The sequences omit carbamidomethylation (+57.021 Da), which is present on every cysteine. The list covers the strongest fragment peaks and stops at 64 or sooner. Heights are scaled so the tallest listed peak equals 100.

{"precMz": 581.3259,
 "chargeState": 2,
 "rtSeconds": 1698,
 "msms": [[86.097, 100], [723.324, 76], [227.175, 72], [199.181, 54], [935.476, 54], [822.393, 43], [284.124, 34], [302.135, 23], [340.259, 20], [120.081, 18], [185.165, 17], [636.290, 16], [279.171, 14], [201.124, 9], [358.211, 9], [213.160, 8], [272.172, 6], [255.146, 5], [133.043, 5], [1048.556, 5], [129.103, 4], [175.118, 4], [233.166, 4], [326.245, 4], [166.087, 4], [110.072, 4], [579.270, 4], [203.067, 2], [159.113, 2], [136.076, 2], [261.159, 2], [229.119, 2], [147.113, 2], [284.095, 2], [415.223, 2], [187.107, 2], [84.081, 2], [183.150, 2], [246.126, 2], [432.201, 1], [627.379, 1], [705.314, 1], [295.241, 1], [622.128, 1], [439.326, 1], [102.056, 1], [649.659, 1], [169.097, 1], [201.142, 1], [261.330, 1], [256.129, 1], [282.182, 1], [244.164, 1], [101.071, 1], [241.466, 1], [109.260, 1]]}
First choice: ILLVSGFCPR - 0.99
Calculated mass: 1160.6376 Da
Precursor error: -0.3 ppm
Share of listed intensity explained: 79%
Bond coverage: 9 of 9
Residues whose order the peaks leave open: none
What each peak is: 175.118 is y(1), 272.172 is y(2), 432.201 is y(3), 579.270 is y(4), 636.290 is y(5), 723.324 is y(6), 822.393 is y(7), 935.476 is y(8), 1048.556 is y(9), 227.175 is b(2), 340.259 is b(3), 439.326 is b(4), 255.146 is y(2)-17, 705.314 is y(6)-18, 199.181 is a(2), 159.113 is int. VS-28, 169.097 is int. VS-18, 185.165 is int. LV-28, 187.107 is int. VS, 213.160 is int. LV, 326.245 is int. LLV, 86.097 is imm(L/I), 120.081 is imm(F), 133.043 is imm(C(cam))

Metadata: This one is from Homo sapiens. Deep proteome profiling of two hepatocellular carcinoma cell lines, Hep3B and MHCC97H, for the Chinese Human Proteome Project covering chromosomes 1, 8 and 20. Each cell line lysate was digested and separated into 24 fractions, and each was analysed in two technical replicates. The sample: run type: fraction series; strain: Hep3B; material: cells; health: hepatocellular carcinoma; method: Q Exactive, data-dependent LC-MS/MS; fraction: fraction 21. MS2 fragmentation method: HCD.